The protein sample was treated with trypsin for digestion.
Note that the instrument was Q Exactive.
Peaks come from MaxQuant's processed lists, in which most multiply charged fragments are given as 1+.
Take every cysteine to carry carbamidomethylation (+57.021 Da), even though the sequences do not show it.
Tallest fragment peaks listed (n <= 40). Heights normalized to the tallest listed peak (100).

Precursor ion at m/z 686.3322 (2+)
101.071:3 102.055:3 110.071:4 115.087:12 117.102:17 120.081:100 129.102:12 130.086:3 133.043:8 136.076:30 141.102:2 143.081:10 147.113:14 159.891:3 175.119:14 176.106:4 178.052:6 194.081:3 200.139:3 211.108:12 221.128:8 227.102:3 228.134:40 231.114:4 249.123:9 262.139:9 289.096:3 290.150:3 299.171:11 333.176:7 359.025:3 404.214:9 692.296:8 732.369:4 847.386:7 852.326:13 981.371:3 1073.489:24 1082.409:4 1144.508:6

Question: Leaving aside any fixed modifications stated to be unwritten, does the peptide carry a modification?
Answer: No reportable modification.

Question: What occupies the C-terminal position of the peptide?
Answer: That is arginine (R).

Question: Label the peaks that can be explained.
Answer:
  175.12 y1 +R
  732.37 y5
  847.39 y6 +D
  1073.49 y8 +PE
  228.13 b2 +VQ
  299.17 b3 +A
  211.11 b2-NH3
  200.14 a2
  101.07 immonium Q
  102.06 immonium E

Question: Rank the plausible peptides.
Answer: VQAPEDLEWER
Probability correct: 99%
Lower-ranked matches: n/a

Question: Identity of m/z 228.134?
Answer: m/z 228.134 is b2: the first 2 residues (VQ), charge 1+.